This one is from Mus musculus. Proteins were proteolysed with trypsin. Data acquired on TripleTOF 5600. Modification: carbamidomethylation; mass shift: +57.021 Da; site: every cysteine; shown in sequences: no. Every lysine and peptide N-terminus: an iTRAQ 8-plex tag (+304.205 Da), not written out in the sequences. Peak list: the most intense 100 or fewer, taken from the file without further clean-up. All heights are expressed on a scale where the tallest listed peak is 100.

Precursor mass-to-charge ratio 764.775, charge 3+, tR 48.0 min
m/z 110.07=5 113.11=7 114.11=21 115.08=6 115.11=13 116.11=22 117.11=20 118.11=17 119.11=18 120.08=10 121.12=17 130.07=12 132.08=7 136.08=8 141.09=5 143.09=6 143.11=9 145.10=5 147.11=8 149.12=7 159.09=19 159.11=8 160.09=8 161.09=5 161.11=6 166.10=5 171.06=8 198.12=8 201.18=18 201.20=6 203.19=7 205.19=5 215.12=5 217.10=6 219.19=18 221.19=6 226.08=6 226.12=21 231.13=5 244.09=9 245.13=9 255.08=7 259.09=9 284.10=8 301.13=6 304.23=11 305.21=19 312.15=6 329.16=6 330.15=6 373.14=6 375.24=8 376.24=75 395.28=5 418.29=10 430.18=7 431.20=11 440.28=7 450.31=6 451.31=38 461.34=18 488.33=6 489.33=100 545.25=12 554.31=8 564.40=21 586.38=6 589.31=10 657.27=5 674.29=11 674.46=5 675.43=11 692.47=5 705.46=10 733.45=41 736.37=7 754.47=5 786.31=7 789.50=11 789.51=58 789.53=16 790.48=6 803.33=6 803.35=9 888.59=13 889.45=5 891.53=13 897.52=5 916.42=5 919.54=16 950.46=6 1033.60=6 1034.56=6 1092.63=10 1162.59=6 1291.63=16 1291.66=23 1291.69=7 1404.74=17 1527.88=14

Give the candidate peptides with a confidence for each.
#1 ALPFWNEEIVPQIK 0.99

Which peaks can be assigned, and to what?
| m/z | ion |
|---|---|
| 451.31 | y1 |
| 564.40 | y2 |
| 692.47 | y3 |
| 789.51 | y4 |
| 888.59 | y5 |
| 376.24 | b1 |
| 489.33 | b2 |
| 586.38 | b3 |
| 733.45 | b4 |
| 919.54 | b5 |
| 1033.60 | b6 |
| 1162.59 | b7 |
| 1291.66 | b8 |
| 1404.74 | b9 |
| 675.43 | y3-NH3 |
| 461.34 | a2 |
| 705.46 | a4 |
| 891.53 | a5 |
| 198.12 | internal PQ-CO |
| 226.12 | internal PQ |
| 245.13 | internal PF |
| 301.13 | internal WN |
| 431.20 | internal PFW |
| 545.25 | internal PFWN |
| 674.29 | internal PFWNE |
| 803.33 | internal PFWNEE |
| 159.09 | Imm-W |
| 305.21 | intact tag |
| 113.11 | tag reporter |
| 114.11 | tag reporter |
| 115.11 | tag reporter |
| 116.11 | tag reporter |
| 117.11 | tag reporter |
| 118.11 | tag reporter |
| 119.11 | tag reporter |
| 121.12 | tag reporter |

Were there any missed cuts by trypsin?
Missed cleavages: none.